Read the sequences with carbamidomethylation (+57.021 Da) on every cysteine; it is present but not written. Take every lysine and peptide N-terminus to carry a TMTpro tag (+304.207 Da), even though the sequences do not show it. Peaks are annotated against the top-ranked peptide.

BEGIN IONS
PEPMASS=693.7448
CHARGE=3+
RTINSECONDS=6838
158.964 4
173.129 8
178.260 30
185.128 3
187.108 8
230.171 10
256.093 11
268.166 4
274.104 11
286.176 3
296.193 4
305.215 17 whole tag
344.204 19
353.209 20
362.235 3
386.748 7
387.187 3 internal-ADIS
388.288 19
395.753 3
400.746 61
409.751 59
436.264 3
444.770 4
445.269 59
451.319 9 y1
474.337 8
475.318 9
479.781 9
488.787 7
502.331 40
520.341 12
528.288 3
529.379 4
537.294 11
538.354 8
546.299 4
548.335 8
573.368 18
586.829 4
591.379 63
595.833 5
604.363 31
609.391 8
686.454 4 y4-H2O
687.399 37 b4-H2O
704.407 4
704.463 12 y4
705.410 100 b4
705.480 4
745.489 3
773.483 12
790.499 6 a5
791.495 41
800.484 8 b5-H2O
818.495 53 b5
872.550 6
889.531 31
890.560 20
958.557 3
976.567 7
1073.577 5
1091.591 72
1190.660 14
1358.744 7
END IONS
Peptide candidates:
  LTADISWAVNGVPK	80%
  LTADISWVANGVPK	10%

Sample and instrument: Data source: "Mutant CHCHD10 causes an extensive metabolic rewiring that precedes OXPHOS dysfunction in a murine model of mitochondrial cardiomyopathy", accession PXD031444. Taxon: Mus musculus. Sample details: material: heart. For digestion, trypsin was used. Recorded with HCD fragmentation (instrument: Orbitrap Fusion Lumos).